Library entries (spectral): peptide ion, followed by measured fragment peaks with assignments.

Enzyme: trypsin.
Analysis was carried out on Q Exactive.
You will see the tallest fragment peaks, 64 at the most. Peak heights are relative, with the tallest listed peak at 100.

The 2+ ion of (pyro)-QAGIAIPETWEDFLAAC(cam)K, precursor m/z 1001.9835
<peaks>
	143.114 [2]
	157.134 [4] internal-IA-CO
	185.129 [4] internal-IA
	199.108 [5] internal-PE-CO
	201.087 [2]
	227.103 [8] internal-PE
	256.166 [1] internal-LAA
	258.109 [2]
	263.139 [7]
	288.134 [2] internal-TW
	307.144 [7] y2
	310.140 [4] internal-PET-H2O
	325.187 [72] a4
	328.151 [8] internal-PET
	342.130 [4]
	353.182 [100] b4
	372.177 [1]
	378.181 [5] y3
	396.224 [3] a5
	424.219 [70] b5
	431.158 [1] internal-WED
	449.218 [10] y4
	483.293 [1]
	486.237 [1]
	496.220 [2]
	514.230 [2] internal-PETW
	532.205 [2] internal-TWED
	537.304 [2] b6
	562.302 [7] y5
	583.284 [2]
	615.277 [2]
	625.262 [2]
	643.275 [7] internal-PETWE
	661.262 [2]
	691.309 [1]
	709.371 [13] y6
	712.295 [3]
	740.288 [5]
	758.300 [14] internal-PETWED
	782.417 [7]
	792.355 [2]
	824.399 [10] y7
	845.385 [2]
	859.364 [2]
	877.371 [3]
	887.358 [5]
	905.370 [8]
	935.433 [1] y8-H2O
	953.441 [7] y8
	990.458 [4]
	1018.452 [6]
	1044.552 [4]
	1045.555 [9]
	1061.497 [2]
	1071.477 [3]
	1089.490 [6]
	1139.521 [7] y9
	1142.523 [2]
	1160.522 [4]
	1240.568 [12] y10
	1369.612 [3] y11
	1448.652 [7] y12-H2O
	1466.663 [70] y12
	1579.740 [2] y13
</peaks>
Probability: 0.99

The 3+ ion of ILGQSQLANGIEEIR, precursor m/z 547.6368
<peaks>
	101.071 [25] imm(Q)
	102.055 [9] imm(E)
	105.067 [6]
	120.081 [60]
	129.065 [22]
	129.102 [22]
	136.075 [77]
	141.065 [6]
	143.117 [27] internal-LG-CO
	144.076 [5]
	147.113 [18]
	157.133 [7]
	159.091 [10]
	169.060 [9]
	171.112 [16] internal-LG
	175.118 [66] y1
	186.087 [30] internal-GQ
	198.086 [8] internal-QS-H2O
	199.180 [63] a2
	215.138 [7]
	216.097 [32] internal-QS
	227.175 [39] b2
	235.143 [23]
	240.133 [18]
	249.654 [6]
	255.108 [9] internal-GQS-H2O
	259.092 [11] internal-EE
	263.138 [7]
	271.176 [21] y2-NH3
	273.119 [7] internal-GQS
	285.155 [7] internal-NGI
	288.202 [80] y2
	299.171 [7] internal-LGQ
	311.169 [8] internal-SQL-H2O
	315.175 [22]
	329.181 [23] internal-SQL
	339.163 [6]
	343.133 [24]
	368.193 [8]
	382.206 [7]
	412.254 [8] b4
	417.246 [36] y3
	424.254 [5]
	435.064 [5]
	442.268 [6]
	514.256 [6]
	516.307 [7]
	523.248 [10]
	528.276 [16] y4-H2O
	610.317 [10] b6-NH3
	627.344 [41] b6
	659.367 [14] y5
	699.374 [7] y6-NH3
	716.391 [69] y6
	813.412 [19] y7-NH3
	830.439 [100] y7
	883.437 [14]
	883.643 [20]
	885.434 [9]
	901.461 [34] y8
	920.658 [7]
	997.512 [7]
	1229.635 [9] y11
	1419.550 [9]
</peaks>
Probability: 0.99